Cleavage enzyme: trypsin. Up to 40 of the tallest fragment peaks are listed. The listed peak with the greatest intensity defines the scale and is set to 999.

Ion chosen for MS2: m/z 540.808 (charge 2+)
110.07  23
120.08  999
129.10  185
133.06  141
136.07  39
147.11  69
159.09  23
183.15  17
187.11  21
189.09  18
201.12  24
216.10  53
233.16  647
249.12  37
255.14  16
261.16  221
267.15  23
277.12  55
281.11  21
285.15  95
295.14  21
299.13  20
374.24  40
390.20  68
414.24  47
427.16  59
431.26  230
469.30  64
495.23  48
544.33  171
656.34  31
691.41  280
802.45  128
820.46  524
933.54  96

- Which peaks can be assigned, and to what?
  147.11 -> y1+; 374.24 -> y3+; 431.26 -> y4+; 691.41 -> y6+; 820.46 -> y7+; 933.54 -> y8+; 261.16 -> b2+; 390.20 -> b3+; 414.24 -> y4-NH3+; 802.45 -> y7-H2O+; 233.16 -> a2+; 249.12 -> EF-CO internal; 277.12 -> EF internal; 120.08 -> imm(F)

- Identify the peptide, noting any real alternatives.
  FLEFIGNLK
Probability: 99%

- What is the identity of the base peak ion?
  m/z 120.08 is imm(F): the immonium ion of phenylalanine.

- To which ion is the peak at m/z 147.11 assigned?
  m/z 147.11 is due to y1+, that is, the last residue (K), charge 1+.

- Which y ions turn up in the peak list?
  y1, y3, y4, y6, y7 and y8.

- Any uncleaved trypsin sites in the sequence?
  No, none.